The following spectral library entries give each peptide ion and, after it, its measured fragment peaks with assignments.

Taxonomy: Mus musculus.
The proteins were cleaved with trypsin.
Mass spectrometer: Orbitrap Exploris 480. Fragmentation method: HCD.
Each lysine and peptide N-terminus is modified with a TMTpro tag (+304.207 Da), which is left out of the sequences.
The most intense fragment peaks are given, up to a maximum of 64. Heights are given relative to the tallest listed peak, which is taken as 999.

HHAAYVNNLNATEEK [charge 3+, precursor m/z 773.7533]
136.0762:93 immonium Y
200.1401:42 int NL-CO
209.1041:55 int HA
212.0673:32
228.1350:45 int NL
229.0942:103 int NN
230.1712:82
235.1450:42
276.1735:87
290.1711:363 b2^2
305.2153:108 tag ion
311.6922:54
325.6895:614 b3^2
328.1631:52 int VNN
342.1785:49 int NNL
347.2103:46
361.2084:999 b4^2
388.2894:70
414.2797:98 a1
428.7430:355
442.2750:459 b1
442.7404:621 b5^2
451.3218:355 y1
478.2773:98
492.2746:214 b6^2
549.2963:264 b7^2
551.3397:93 a2
562.3540:64 y2-H2O
579.3347:277 b2
580.3658:346 y2
583.8075:59
592.3205:44
592.8224:75
597.8044:101 b8-NH3^2
606.3181:386 b8^2
606.8195:405 b8^2 M+1
622.3794:40 a3
640.8500:46
648.8632:33
650.3717:284 b3
654.3481:43 b9-NH3^2
662.8606:105 b9^2
663.3615:169 b9^2 M+1
691.3973:68 y3-H2O
693.4149:36 a4
697.8723:33
709.4079:279 y3
711.3704:66 b10-NH3^2
711.8702:70 b10-NH3^2 M+1
720.3827:65
721.4089:276 b4
810.4562:381 y4
856.4792:64 a5
863.4832:35 y5-H2O
881.4938:210 y5
884.4739:182 b5
978.5174:50 y6-NH3
983.5421:107 b6
995.5369:226 y6
1006.5095:40
1097.5847:47 b7
1098.5887:59 b7 M+1
1211.6277:47 b8
1212.6306:56 b8 M+1
Posterior probability: 99%

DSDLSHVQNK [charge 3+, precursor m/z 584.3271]
179.0937:25
197.1040:67 int SH-CO
207.0887:29 int SH-H2O
208.0726:18
209.1406:78 int HV-CO
225.0995:65 int SH
230.1713:79
233.1816:36
237.1358:71 int HV
305.2156:100 tag ion
324.1678:33 int SHV
338.1836:22 int LSH
338.2105:19
347.1843:26
372.1894:20
388.2896:92
411.7134:19
420.2428:79 b1
449.2432:26
451.3219:200 y1
457.2413:40
465.2803:52 y5^2
466.2460:127
471.2383:251 b6-H2O^2
480.2432:262 b6^2
507.2768:22 b2
515.7815:23
521.2823:17
529.7789:72 b7^2
548.3389:22 y2-NH3
565.3651:337 y2
576.3345:25
593.8096:20 b8^2
604.2938:17 b3-H2O
622.3032:575 b3
651.3228:22
666.3689:26 y9^2
675.4148:62 y3-H2O
676.3977:208 y3-NH3
693.4241:424 y3
704.3938:23
707.3922:65 a4
735.3872:351 b4
787.9113:24
789.9197:27
792.4105:35
792.4936:188 y4
794.4266:96 a5
795.9197:58
798.4259:58
798.9287:67
804.4088:380 b5-H2O
821.4165:33
822.4200:999 b5
903.4294:25
929.5532:28 y5
931.4830:63 a6
941.4706:48 b6-H2O
959.4776:72 b6
1016.5820:20 y6
1058.5490:24 b7
1430.6937:27
1436.7115:22
1440.7301:33
Posterior probability: 99%

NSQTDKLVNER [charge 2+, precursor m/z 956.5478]
175.1196:226 y1
230.1713:124
232.1776:36
233.1810:54
304.1622:42 y2
305.2151:49 tag ion
401.1780:43 y3-NH3
418.2049:79 y3
419.2585:116 b1
506.2907:45 b2
517.2731:49 y4
531.8353:159 y6^2
630.3584:98 y5
634.3492:56 b3
696.3768:42
698.4084:34 b7^2
713.4039:61
735.3975:36 b4
747.9440:78 b8^2
822.4663:41
843.4789:56
850.4265:209 b5
869.9883:38
871.4754:216
878.9920:46
901.5261:48
905.5394:32
906.5365:45
908.5435:43
912.5377:43
926.5251:60
934.5304:67
939.5381:146
947.5425:88 prec-H2O^2
948.0342:308 prec-NH3^2
1045.6351:55 y6-NH3
1062.6638:560 y6
1177.6870:78 y7
1278.7361:77 y8
1395.8168:43 b7
1406.7919:49 y9
1493.8312:134 y10
1583.8397:38
1590.8401:54
1607.8690:58
1665.8877:41
1679.9053:59
1682.9155:102
1690.9154:44
1708.9155:34
1716.9095:45
1732.9291:83
1733.9274:197
1737.9333:90
1739.9442:155
1749.9547:277
1750.9502:737
1751.9469:999
1754.9556:478
1756.9630:695
1778.9459:34
1779.9347:54
1781.9525:47
1783.9556:36
Posterior probability: 99%